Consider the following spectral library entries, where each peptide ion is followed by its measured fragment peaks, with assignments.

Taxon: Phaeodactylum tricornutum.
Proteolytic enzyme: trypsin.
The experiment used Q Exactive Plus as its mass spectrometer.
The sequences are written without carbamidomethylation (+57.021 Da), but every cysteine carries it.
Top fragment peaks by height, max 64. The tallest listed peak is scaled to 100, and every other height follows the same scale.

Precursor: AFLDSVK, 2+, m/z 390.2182
(56.05, 1)
(60.05, 14) (imm(S))
(69.07, 1)
(70.07, 13)
(72.08, 13) (imm(V))
(74.06, 3)
(84.04, 2)
(84.08, 8) (imm(K-NH3))
(86.10, 62) (imm(L/I))
(101.07, 2)
(102.06, 1)
(110.07, 8)
(112.09, 2)
(115.09, 1)
(116.07, 1)
(117.07, 1)
(120.08, 100) (imm(F))
(129.10, 13) (y1-H2O)
(130.09, 7) (y1-NH3)
(136.08, 15)
(143.12, 2)
(145.06, 2)
(147.11, 17) (y1)
(156.08, 2)
(156.59, 2)
(157.13, 1)
(158.09, 3)
(159.09, 5)
(159.11, 3)
(175.12, 18)
(177.10, 4)
(187.14, 1)
(191.12, 50) (a2)
(199.18, 6)
(201.12, 2) (int(LD-CO))
(203.07, 1) (int(DS))
(205.10, 1)
(207.11, 10)
(219.11, 8) (b2)
(229.12, 5) (int(LD))
(230.12, 1)
(233.16, 4) (int(FL-CO))
(246.16, 2)
(246.18, 6) (y2)
(261.16, 2) (int(FL))
(264.65, 2)
(272.17, 3)
(284.12, 2)
(298.14, 8) (int(LDS-H2O))
(312.18, 6)
(316.15, 9) (int(LDS))
(333.21, 11) (y3)
(359.24, 4)
(369.21, 2)
(387.22, 1)
(397.21, 3)
(448.24, 10) (y4)
(459.25, 3)
(545.32, 7)
(551.29, 4)
(552.30, 8)
(561.32, 20) (y5)
(665.38, 3)
(708.39, 3) (y6)
Est. probability: 99%

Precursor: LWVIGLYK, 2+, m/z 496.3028
(69.07, 1)
(70.07, 17)
(72.08, 22) (imm(V))
(74.06, 2)
(84.04, 2)
(84.08, 11) (imm(K-NH3))
(86.10, 100) (imm(L/I))
(87.06, 1)
(99.48, 5)
(101.07, 4)
(102.06, 2)
(104.05, 3)
(110.07, 4)
(115.09, 2)
(120.08, 15)
(129.10, 13) (y1-H2O)
(130.07, 2)
(130.09, 5) (y1-NH3)
(132.08, 7)
(136.08, 17) (imm(Y))
(141.10, 42)
(143.12, 6) (int(IG-CO))
(147.11, 12) (y1)
(158.09, 1)
(159.09, 12) (imm(W))
(170.06, 2)
(171.11, 2) (int(IG))
(173.13, 4)
(175.12, 8)
(183.15, 1)
(185.16, 6) (int(VI-CO))
(187.09, 12)
(201.12, 2)
(212.10, 2)
(213.16, 6) (int(VI))
(215.14, 1)
(227.15, 2)
(233.16, 1)
(239.18, 1)
(244.16, 1)
(249.16, 5)
(250.15, 4)
(255.15, 2)
(258.16, 2) (int(WV-CO))
(270.18, 11) (int(VIG))
(271.18, 1)
(272.18, 22) (a2)
(284.20, 5) (int(IGL))
(286.16, 2) (int(WV))
(292.16, 1) (y2-H2O)
(300.17, 18) (b2)
(310.18, 19) (y2)
(322.19, 1)
(355.27, 4)
(383.27, 5) (int(VIGL))
(402.24, 1)
(423.26, 2) (y3)
(480.28, 10) (y4)
(499.30, 9)
(571.35, 4)
(593.36, 10) (y5)
(692.43, 21) (y6)
(778.44, 2)
(878.51, 4) (y7)
Est. probability: 99%

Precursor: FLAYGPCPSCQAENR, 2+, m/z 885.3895
(127.05, 2)
(127.09, 6) (int(GP-CO))
(129.10, 4)
(133.04, 11) (imm(C(cam)))
(136.08, 13) (imm(Y))
(147.11, 1)
(155.08, 5) (int(GP))
(167.08, 1)
(172.11, 4)
(175.12, 9) (y1)
(207.11, 8) (int(AY-CO))
(221.09, 1) (int(YG))
(230.09, 12) (int(PC-CO))
(233.16, 43) (a2)
(235.11, 5) (int(AY))
(247.11, 1)
(258.09, 20) (int(PC))
(261.16, 62) (b2)
(272.14, 2) (y2-NH3)
(276.17, 5)
(287.12, 3)
(287.17, 3)
(289.16, 14) (y2)
(292.13, 7) (int(AYG))
(315.11, 17) (int(GPC))
(318.18, 4)
(332.20, 35) (b3)
(335.17, 3)
(344.20, 1)
(368.16, 4)
(389.22, 3)
(411.20, 3)
(418.20, 5) (y3)
(433.21, 1)
(450.18, 3)
(450.24, 1)
(467.26, 4)
(478.17, 3) (int(YGPC))
(481.21, 7) (y8++)
(489.24, 7) (y4)
(507.26, 1)
(524.29, 3)
(561.22, 7) (y9++)
(609.75, 19) (y10++)
(617.30, 5) (y5)
(638.26, 8) (y11++)
(673.26, 1) (int(PSCQAE))
(719.79, 6) (y12++)
(777.33, 7) (y6)
(787.29, 1)
(832.90, 1)
(864.36, 8) (y7)
(943.40, 3) (y8-H2O)
(944.39, 7) (y8-NH3)
(961.41, 100) (y8)
(1121.44, 15) (y9)
(1201.47, 3) (y10-NH3)
(1218.50, 52) (y10)
(1257.51, 1) (y11-H2O)
(1258.50, 6) (y11-NH3)
(1275.52, 69) (y11)
(1291.65, 1)
(1438.58, 15) (y12)
(1509.61, 14) (y13)
Est. probability: 99%

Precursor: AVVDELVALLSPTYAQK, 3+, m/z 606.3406
(129.10, 16) (y1-H2O)
(130.09, 4) (y1-NH3)
(136.07, 19) (imm(Y))
(143.12, 100) (a2)
(147.11, 11) (y1)
(157.10, 4) (int(SP-CO))
(157.13, 5) (int(AL-CO))
(171.11, 47) (b2)
(173.13, 5) (int(LS-CO))
(175.12, 12)
(181.10, 5) (int(PT-H2O))
(185.09, 4) (int(SP))
(185.13, 9) (int(AL))
(199.11, 8) (int(PT))
(199.18, 5)
(201.12, 11) (int(LS))
(215.10, 14) (int(VD))
(230.11, 25)
(243.13, 4) (int(EL))
(245.08, 17) (int(DE))
(257.16, 5) (y2-H2O)
(258.14, 13) (y2-NH3)
(268.13, 4)
(270.18, 4) (b3)
(275.17, 9) (y2)
(284.20, 9) (int(LVA))
(314.17, 5) (int(VVD))
(344.14, 19) (int(VDE))
(346.21, 29) (y3)
(354.19, 23) (y6++)
(358.16, 31) (int(DEL))
(362.17, 6) (int(PTY))
(363.17, 4) (int(YAQ))
(399.22, 4) (int(LSPT))
(415.18, 4)
(433.21, 12) (int(PTYA))
(457.23, 25) (int(VDEL))
(466.24, 4)
(502.23, 5)
(509.27, 19) (y4)
(510.26, 5)
(520.24, 5)
(528.26, 18)
(556.30, 12)
(561.26, 4) (int(PTYAQ))
(582.31, 5)
(599.31, 5)
(610.32, 19) (y5)
(621.37, 12)
(627.33, 25) (b6)
(641.35, 12)
(648.30, 5)
(689.34, 5)
(698.37, 24)
(707.37, 78) (y6)
(726.40, 14) (b7)
(740.41, 5)
(784.93, 4)
(794.40, 68) (y7)
(797.43, 17) (b8)
(811.45, 4)
(907.49, 25) (y8)
(1020.58, 6) (y9)
(1091.60, 15) (y10)
Est. probability: 99%

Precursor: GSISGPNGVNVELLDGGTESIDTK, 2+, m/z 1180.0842
(201.12, 10) (int(SI))
(212.10, 21) (int(PN))
(214.12, 6) (int(VN))
(230.15, 14) (a3)
(240.13, 21) (b3-H2O)
(248.16, 56) (y2)
(258.14, 10) (b3)
(269.12, 22) (int(GPN))
(271.10, 6)
(323.17, 12)
(340.20, 6)
(343.17, 12)
(345.18, 18) (b4)
(363.19, 49) (y3)
(368.19, 11) (int(PNGV))
(380.19, 12)
(395.16, 13)
(396.15, 20)
(408.19, 15)
(413.18, 13)
(456.25, 6) (int(NVEL))
(465.21, 10)
(476.27, 22) (y4)
(477.21, 11)
(482.23, 6)
(484.25, 6)
(494.23, 15)
(495.22, 14)
(512.24, 19)
(563.30, 44) (y5)
(564.29, 15)
(581.30, 13) (int(PNGVNV))
(595.28, 6) (b7-H2O)
(596.27, 10) (b7-NH3)
(621.29, 11)
(638.32, 11)
(642.28, 14)
(653.29, 6) (b8-NH3)
(692.34, 15) (y6)
(725.35, 6)
(733.35, 6)
(734.35, 12)
(751.37, 15) (b9-H2O)
(752.36, 14) (b9-NH3)
(793.39, 13) (y7)
(850.41, 19) (y8)
(889.43, 14) (y9-H2O)
(907.44, 100) (y9)
(965.47, 6) (b11-NH3)
(979.49, 14) (y19++)
(1004.44, 10) (y10-H2O)
(1022.46, 85) (y10)
(1117.52, 13) (y11-H2O)
(1135.55, 58) (y11)
(1248.63, 58) (y12)
(1359.67, 20) (y13-H2O)
(1377.67, 71) (y13)
(1476.75, 31) (y14)
(1572.77, 11) (y15-H2O)
(1573.79, 12)
(1590.79, 70) (y15)
(1689.84, 13) (y16)
(1746.88, 19) (y17)
(1957.99, 11) (y19)
Est. probability: 99%